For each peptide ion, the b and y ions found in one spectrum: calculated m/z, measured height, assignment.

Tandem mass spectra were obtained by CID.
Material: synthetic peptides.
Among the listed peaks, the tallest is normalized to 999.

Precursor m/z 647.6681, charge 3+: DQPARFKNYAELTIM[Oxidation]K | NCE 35
* [244.09, 70] <b2>
* [294.15, 20] <y2>
* [407.23, 10] <y3>
* [479.25, 30] <b8²⁺>
* [508.28, 40] <y4>
* [560.78, 50] <b9²⁺>
* [568.28, 20] <b5>
* [596.30, 20] <b10²⁺>
* [621.36, 160] <y5>
* [687.36, 10] <y11²⁺>
* [717.36, 20] <b12²⁺>
* [750.41, 80] <y6>
* [767.89, 10] <b13²⁺>
* [800.93, 10] <y13²⁺>
* [821.44, 80] <y7>
* [824.43, 20] <b14²⁺>
* [843.45, 40] <b7>
* [849.46, 999] <y14²⁺>
* [897.95, 20] <b15²⁺>
* [984.51, 40] <y8>
* [1098.55, 20] <y9>

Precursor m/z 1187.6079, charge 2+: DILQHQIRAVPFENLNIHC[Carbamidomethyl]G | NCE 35
* [373.13, 130] <y3>
* [486.21, 40] <y4>
* [587.84, 20] <b10²⁺>
* [600.26, 90] <y5>
* [607.32, 40] <b5>
* [685.83, 20] <y12²⁺>
* [713.34, 50] <y6>
* [735.38, 70] <b6>
* [774.42, 20] <b13²⁺>
* [820.42, 20] <y14²⁺>
* [827.38, 160] <y7>
* [831.44, 50] <b14²⁺>
* [848.46, 90] <b7>
* [884.45, 40] <y15²⁺>
* [887.98, 70] <b15²⁺>
* [945.01, 340] <b16²⁺>
* [952.98, 170] <y16²⁺>
* [956.43, 60] <y8>
* [1001.55, 320] <b17²⁺>
* [1004.56, 120] <b8>
* [1017.01, 60] <y17²⁺>
* [1070.08, 659] <b18²⁺>
* [1073.55, 90] <y18²⁺>
* [1075.60, 160] <b9>
* [1103.49, 40] <y9>
* [1130.09, 420] <y19²⁺>
* [1150.09, 320] <b19²⁺>
* [1174.67, 999] <b10>
* [1200.55, 599] <y10>
* [1271.72, 30] <b11>
* [1299.61, 60] <y11>
* [1370.65, 60] <y12>
* [1418.79, 110] <b12>
* [1526.75, 140] <y13>
* [1547.83, 240] <b13>
* [1639.84, 100] <y14>
* [1661.88, 70] <b14>
* [1767.90, 70] <y15>
* [1774.96, 130] <b15>
* [1889.00, 100] <b16>
* [1904.95, 40] <y16>

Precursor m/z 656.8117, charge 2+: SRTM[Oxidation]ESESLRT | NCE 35
* [244.14, 30] <b2>
* [276.17, 50] <y2>
* [311.14, 20] <b5²⁺>
* [345.19, 30] <b3>
* [389.25, 40] <y3>
* [411.20, 20] <y7²⁺>
* [476.28, 230] <y4>
* [492.22, 30] <b4>
* [519.23, 20] <b9²⁺>
* [535.25, 40] <y9²⁺>
* [597.28, 999] <b10²⁺>
* [605.33, 120] <y5>
* [613.30, 60] <y10²⁺>
* [621.27, 220] <b5>
* [692.36, 250] <y6>
* [708.30, 20] <b6>
* [821.40, 60] <y7>
* [837.34, 260] <b7>
* [924.37, 60] <b8>
* [968.44, 40] <y8>
* [1037.46, 50] <b9>
* [1069.48, 80] <y9>

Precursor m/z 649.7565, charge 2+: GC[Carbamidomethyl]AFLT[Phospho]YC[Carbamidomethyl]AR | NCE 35
* [218.06, 110] <b2>
* [246.16, 190] <y2>
* [289.10, 370] <b3>
* [375.64, 20] <y5²⁺>
* [406.19, 979] <y3>
* [432.18, 40] <y6²⁺>
* [436.16, 380] <b4>
* [505.71, 80] <y7²⁺>
* [541.23, 579] <y8²⁺>
* [549.25, 639] <b5>
* [569.25, 789] <y4>
* [621.25, 509] <y9²⁺>
* [730.26, 110] <b6>
* [750.26, 999] <y5>
* [863.35, 969] <y6>
* [893.33, 60] <b7>
* [1010.42, 729] <y7>
* [1053.36, 120] <b8>
* [1081.45, 370] <y8>
* [1124.39, 150] <b9>

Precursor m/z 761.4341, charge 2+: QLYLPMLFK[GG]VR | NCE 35
* [242.15, 40] <b2>
* [274.19, 50] <y2>
* [388.74, 20] <y5²⁺>
* [405.21, 190] <b3>
* [502.79, 250] <y7²⁺>
* [516.33, 100] <y3>
* [518.30, 120] <b4>
* [559.33, 70] <y8²⁺>
* [640.86, 40] <y9²⁺>
* [663.39, 150] <y4>
* [697.40, 20] <y10²⁺>
* [746.39, 30] <b6>
* [776.48, 60] <y5>
* [859.47, 30] <b7>
* [907.52, 30] <y6>
* [1004.57, 999] <y7>
* [1006.54, 20] <b8>
* [1117.66, 130] <y8>
* [1280.72, 100] <y9>
* [1347.75, 20] <b10>
* [1393.80, 10] <y10>

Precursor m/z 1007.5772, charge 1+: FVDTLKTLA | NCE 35
* [362.17, 80] <b3>
* [432.28, 110] <y4>
* [463.22, 40] <b4>
* [576.30, 290] <b5>
* [646.41, 50] <y6>
* [704.40, 160] <b6>
* [761.44, 60] <y7>
* [805.45, 599] <b7>
* [918.53, 999] <b8>

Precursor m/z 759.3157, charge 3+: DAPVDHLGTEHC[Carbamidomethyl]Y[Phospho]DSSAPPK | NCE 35
* [341.22, 428] <y3>
* [552.71, 71] <y9²⁺>
* [586.32, 285] <y6>
* [621.24, 285] <y10²⁺>
* [635.28, 71] <b6>
* [666.79, 71] <b12²⁺>
* [685.76, 143] <y11²⁺>
* [701.35, 71] <y7>
* [736.28, 143] <y12²⁺>
* [748.36, 428] <b7>
* [764.79, 71] <y13²⁺>
* [788.30, 71] <b13²⁺>
* [821.33, 357] <y14²⁺>
* [845.81, 143] <b14²⁺>
* [889.86, 500] <y15²⁺>
* [944.38, 143] <y8>
* [947.38, 713] <y16²⁺>
* [968.36, 357] <b17²⁺>
* [996.91, 214] <y17²⁺>
* [1035.47, 71] <b10>
* [1045.44, 999] <y18²⁺>
* [1104.41, 143] <y9>

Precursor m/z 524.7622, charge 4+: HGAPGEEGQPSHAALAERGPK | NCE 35
* [195.09, 10] <b2>
* [266.12, 50] <b3>
* [275.12, 40] <b6²⁺>
* [329.19, 10] <y6²⁺>
* [339.65, 40] <b7²⁺>
* [363.18, 10] <b4>
* [368.16, 90] <b8²⁺>
* [411.89, 180] <y12³⁺>
* [420.20, 80] <b5>
* [421.25, 30] <y8²⁺>
* [432.19, 20] <b9²⁺>
* [454.58, 20] <y13³⁺>
* [456.77, 10] <y9²⁺>
* [457.29, 20] <y4>
* [473.59, 50] <y14³⁺>
* [480.56, 10] <b15³⁺>
* [480.71, 20] <b10²⁺>
* [504.24, 30] <b16³⁺>
* [516.60, 120] <y15³⁺>
* [549.24, 180] <b6>
* [568.81, 20] <y11²⁺>
* [599.29, 20] <b18³⁺>
* [610.97, 60] <y18³⁺>
* [617.34, 999] <y12²⁺>
* [618.29, 260] <b19³⁺>
* [634.65, 20] <y19³⁺>
* [653.66, 10] <y20³⁺>
* [657.37, 20] <y6>
* [678.28, 130] <b7>
* [681.37, 70] <y13²⁺>
* [709.88, 210] <y14²⁺>
* [735.31, 30] <b8>
* [774.40, 60] <y15²⁺>
* [863.36, 30] <b9>

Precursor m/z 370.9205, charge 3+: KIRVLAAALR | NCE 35
* [175.12, 50] <y1>
* [180.12, 10] <y3²⁺>
* [215.64, 40] <y4²⁺>
* [249.18, 10] <b4²⁺>
* [251.16, 30] <y5²⁺>
* [288.20, 90] <y2>
* [305.72, 30] <b5²⁺>
* [341.24, 60] <b6²⁺>
* [359.24, 190] <y3>
* [376.76, 10] <b7²⁺>
* [412.28, 20] <b8²⁺>
* [430.28, 230] <y4>
* [435.29, 190] <y8²⁺>
* [468.82, 20] <b9²⁺>
* [491.83, 999] <y9²⁺>
* [497.36, 30] <b4>
* [501.31, 190] <y5>

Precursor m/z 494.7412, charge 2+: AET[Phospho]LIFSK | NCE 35
* [147.11, 20] <y1>
* [201.09, 260] <b2>
* [234.14, 260] <y2>
* [381.21, 999] <y3>
* [382.10, 350] <b3>
* [459.22, 70] <y7²⁺>
* [607.38, 280] <y5>
* [608.27, 310] <b5>
* [755.34, 20] <b6>
* [788.40, 480] <y6>
* [842.37, 20] <b7>
* [917.44, 10] <y7>

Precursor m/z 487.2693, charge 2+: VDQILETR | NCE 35
* [175.12, 50] <y1>
* [215.10, 130] <b2>
* [259.65, 20] <y4²⁺>
* [276.17, 270] <y2>
* [343.16, 330] <b3>
* [380.22, 240] <y6²⁺>
* [405.21, 589] <y3>
* [437.74, 40] <y7²⁺>
* [456.25, 420] <b4>
* [518.29, 999] <y4>
* [569.33, 270] <b5>
* [631.38, 430] <y5>
* [698.37, 120] <b6>
* [759.44, 250] <y6>
* [799.42, 30] <b7>
* [874.46, 70] <y7>

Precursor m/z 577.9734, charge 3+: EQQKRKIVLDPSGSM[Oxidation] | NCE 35
* [166.05, 30] <y1>
* [253.09, 60] <y2>
* [310.11, 40] <y3>
* [456.27, 20] <b7²⁺>
* [494.19, 300] <y5>
* [505.81, 40] <b8²⁺>
* [514.26, 10] <b4>
* [562.35, 50] <b9²⁺>
* [609.22, 30] <y6>
* [619.86, 579] <b10²⁺>
* [668.39, 30] <b11²⁺>
* [711.91, 190] <b12²⁺>
* [722.30, 20] <y7>
* [740.42, 490] <b13²⁺>
* [783.93, 999] <b14²⁺>

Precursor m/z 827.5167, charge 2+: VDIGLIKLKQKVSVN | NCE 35
* [385.21, 30] <b4>
* [418.23, 10] <y4>
* [498.29, 80] <b5>
* [546.32, 50] <y5>
* [578.87, 30] <y10²⁺>
* [611.38, 80] <b6>
* [618.91, 30] <b11²⁺>
* [635.42, 20] <y11²⁺>
* [663.93, 20] <y12²⁺>
* [668.44, 170] <b12²⁺>
* [674.38, 50] <y6>
* [711.96, 430] <b13²⁺>
* [720.47, 639] <y13²⁺>
* [739.47, 40] <b7>
* [761.49, 999] <b14²⁺>
* [777.98, 20] <y14²⁺>
* [802.48, 70] <y7>
* [852.56, 90] <b8>
* [915.56, 90] <y8>
* [980.65, 60] <b9>
* [1043.66, 110] <y9>
* [1108.71, 40] <b10>
* [1156.74, 50] <y10>
* [1236.80, 60] <b11>
* [1335.87, 40] <b12>

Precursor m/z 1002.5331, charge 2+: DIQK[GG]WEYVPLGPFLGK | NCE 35
* [561.34, 40] <y5>
* [599.31, 20] <b4>
* [618.36, 120] <y6>
* [731.45, 20] <y7>
* [785.39, 60] <b5>
* [824.45, 110] <y13²⁺>
* [828.50, 999] <y8>
* [844.43, 20] <b13²⁺>
* [888.48, 40] <y14²⁺>
* [914.44, 80] <b6>
* [927.57, 170] <y9>
* [945.02, 60] <y15²⁺>
* [1077.50, 70] <b7>
* [1090.63, 170] <y10>
* [1176.57, 500] <b8>
* [1219.67, 180] <y11>
* [1386.71, 80] <b10>
* [1405.75, 150] <y12>
* [1443.73, 30] <b11>
* [1647.89, 10] <y13>
* [1800.93, 20] <b14>